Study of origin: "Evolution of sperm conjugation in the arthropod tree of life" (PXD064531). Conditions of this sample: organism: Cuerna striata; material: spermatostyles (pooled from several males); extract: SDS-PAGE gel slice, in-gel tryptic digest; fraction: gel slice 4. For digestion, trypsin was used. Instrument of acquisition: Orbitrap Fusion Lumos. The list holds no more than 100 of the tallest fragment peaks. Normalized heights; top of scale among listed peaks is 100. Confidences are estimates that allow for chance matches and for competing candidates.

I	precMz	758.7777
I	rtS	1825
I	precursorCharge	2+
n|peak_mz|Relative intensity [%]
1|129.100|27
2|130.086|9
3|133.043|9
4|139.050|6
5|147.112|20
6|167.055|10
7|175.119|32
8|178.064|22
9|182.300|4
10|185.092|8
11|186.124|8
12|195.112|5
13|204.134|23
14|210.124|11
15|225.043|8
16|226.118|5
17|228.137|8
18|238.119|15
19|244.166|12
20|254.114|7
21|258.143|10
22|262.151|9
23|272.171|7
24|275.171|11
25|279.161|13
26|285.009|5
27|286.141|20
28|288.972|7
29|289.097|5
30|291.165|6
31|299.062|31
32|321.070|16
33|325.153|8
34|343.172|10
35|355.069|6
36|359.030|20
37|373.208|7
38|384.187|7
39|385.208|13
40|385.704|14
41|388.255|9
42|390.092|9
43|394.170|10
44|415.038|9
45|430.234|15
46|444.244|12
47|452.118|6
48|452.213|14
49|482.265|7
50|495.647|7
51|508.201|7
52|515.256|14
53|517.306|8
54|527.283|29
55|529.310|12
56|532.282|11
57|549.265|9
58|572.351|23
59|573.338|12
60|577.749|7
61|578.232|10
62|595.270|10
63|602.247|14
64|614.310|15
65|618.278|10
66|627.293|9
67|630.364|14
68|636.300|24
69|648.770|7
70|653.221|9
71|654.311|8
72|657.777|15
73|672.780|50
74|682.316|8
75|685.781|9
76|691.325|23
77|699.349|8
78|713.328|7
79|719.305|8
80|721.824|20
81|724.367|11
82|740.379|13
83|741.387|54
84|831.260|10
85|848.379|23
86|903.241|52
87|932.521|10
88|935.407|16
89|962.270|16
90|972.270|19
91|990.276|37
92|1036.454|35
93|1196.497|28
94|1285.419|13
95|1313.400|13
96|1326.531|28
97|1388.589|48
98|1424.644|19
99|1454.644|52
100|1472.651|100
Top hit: C(cam)C(cam)C(cam)TSPDSPPEGK with a sodium ion in place of a proton (+21.982 Da); the site is not settled
Estimated confidence: strong, 90%
Runners-up: none in contention
Source protein: Uncharacterized protein (g.19874, A0A1B6FZZ3); Measured neutral mass: 1515.541 Da
Peak labels: b7+ (903.24); b8+ (990.28); y10+ (1036.45); y5+ (527.28); y11+ (1196.50); y2+ (204.13); y8+ (848.38); int(TSP) (286.14); y1+ (147.11); b8-H2O+ (972.27); y9+ (935.41); b2+ (321.07); y4+ (430.23); y6+ (614.31); b11+ (1313.40); a11+ (1285.42); y1-NH3+ (130.09); a1+ (133.04); y2-H2O+ (186.12)